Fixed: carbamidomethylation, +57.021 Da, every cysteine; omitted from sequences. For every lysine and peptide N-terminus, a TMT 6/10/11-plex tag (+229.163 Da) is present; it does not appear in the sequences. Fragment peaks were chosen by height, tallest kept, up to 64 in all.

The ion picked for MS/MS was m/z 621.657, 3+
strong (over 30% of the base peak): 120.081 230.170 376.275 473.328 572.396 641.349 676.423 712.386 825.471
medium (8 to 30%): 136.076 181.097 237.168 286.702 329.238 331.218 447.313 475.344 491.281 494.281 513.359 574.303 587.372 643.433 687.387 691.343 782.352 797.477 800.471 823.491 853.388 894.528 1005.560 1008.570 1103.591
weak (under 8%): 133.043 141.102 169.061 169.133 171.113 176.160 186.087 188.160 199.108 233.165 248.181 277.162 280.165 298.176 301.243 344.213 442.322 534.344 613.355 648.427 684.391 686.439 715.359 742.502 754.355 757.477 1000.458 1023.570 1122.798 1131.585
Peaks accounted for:
mz,ion
376.275,y1
447.313,y2
534.344,y3
344.213,b1
491.281,b2
782.352,b4
853.388,b5
1000.458,b6
754.355,a4
120.081,imm(F)
133.043,imm(C(cam))
230.170,whole tag
Interpretation: NFMCAFLESSAK, 99%
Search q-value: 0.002; Measured neutral mass: 1861.949 Da; Stretches of unproven order: M3-C4, L7-S9

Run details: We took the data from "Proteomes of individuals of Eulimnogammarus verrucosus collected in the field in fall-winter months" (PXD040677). The sample: organism: Eulimnogammarus verrucosus; material: whole body; setting: lake littoral, field collected. Enzyme: trypsin. Source instrument: Q Exactive HF. Where isotope peaks gave a fragment's charge, it was converted to its singly charged m/z.